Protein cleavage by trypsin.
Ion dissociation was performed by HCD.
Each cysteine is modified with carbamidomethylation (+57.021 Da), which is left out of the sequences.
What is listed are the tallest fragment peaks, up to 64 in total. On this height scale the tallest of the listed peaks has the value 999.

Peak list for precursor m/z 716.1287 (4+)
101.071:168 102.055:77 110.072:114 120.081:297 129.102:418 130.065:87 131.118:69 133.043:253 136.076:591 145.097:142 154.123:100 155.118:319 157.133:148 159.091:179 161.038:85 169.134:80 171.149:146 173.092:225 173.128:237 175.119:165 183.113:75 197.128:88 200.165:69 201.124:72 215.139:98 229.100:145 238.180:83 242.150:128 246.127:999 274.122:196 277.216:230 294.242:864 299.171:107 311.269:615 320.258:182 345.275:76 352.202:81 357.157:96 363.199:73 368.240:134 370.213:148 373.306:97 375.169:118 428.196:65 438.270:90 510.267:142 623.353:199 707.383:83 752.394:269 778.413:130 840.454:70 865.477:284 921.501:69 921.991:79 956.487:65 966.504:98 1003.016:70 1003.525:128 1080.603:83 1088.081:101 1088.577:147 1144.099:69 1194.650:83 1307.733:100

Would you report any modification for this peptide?
Negative.

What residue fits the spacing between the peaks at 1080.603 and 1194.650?
Observed difference: 114.047. Matching residue: asparagine (N). Residue mass: 114.043.

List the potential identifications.
CLTALQGLYYNKELNSKLELFTSR 0.99

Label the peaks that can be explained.
mz,ion
246.127,a2
136.076,immonium Y
120.081,immonium F
865.477,y7
752.394,y6
133.043,a1
623.353,y5
274.122,b2
101.071,immonium Q
175.119,y1
1088.577,y18(2+) isotope
510.267,y4
1003.525,y16(2+) isotope
375.169,b3
299.171,internal-LQG
1088.081,y18(2+)
1307.733,y11
357.157,b3-H2O
1080.603,y9
1194.650,y10
102.055,immonium E
363.199,y3
1003.016,y16(2+)
921.501,y15(2+)
428.196,b4-H2O

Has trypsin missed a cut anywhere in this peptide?
2 (after K12 and K17).

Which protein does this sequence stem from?
Cohesin subunit SA-2 (STAG2, Q8N3U4), residues 347 to 370.

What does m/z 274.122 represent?
Peak at m/z 274.122, assigned b2: the first 2 residues (CL), charge 1+.

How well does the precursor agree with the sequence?
Calculated m/z: 716.1271; error: +2.2 ppm.